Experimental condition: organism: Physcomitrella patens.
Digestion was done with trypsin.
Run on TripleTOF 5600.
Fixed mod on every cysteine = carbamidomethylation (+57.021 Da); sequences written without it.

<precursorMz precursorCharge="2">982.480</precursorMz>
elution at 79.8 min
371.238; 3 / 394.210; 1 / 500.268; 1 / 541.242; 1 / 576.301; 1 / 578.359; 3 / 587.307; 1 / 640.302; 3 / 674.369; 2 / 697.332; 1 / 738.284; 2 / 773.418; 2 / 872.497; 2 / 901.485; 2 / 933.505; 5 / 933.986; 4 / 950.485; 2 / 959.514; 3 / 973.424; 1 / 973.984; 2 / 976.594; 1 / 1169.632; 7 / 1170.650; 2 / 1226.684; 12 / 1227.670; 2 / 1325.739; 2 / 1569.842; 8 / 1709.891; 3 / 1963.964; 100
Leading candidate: GVGT[Phospho]PM[Oxidation]VGPLSVVSSEPVR
Est. probability: 99%
Mods: phosphorylation on T4 and oxidation on M6
Elemental formula: C81H139N22O30PS
Monoisotopic mass: 1962.9486 Da
Observed mass: 1962.945 Da
Ions assigned: 371.238 y3, 394.210 b5-H3PO4, 541.242 b6-H3PO4, 587.307 y5, 640.302 b7-H3PO4, 697.332 b8-H3PO4, 738.284 b7, 773.418 y7, 872.497 y8, 933.505 parent-H3PO4^2, 950.485 parent-CH4SO^2, 959.514 y9, 973.984 parent-NH3^2, 1169.632 y11, 1226.684 y12, 1325.739 y13, 1569.842 y15, 1709.891 y17-H3PO4, 1963.964 parent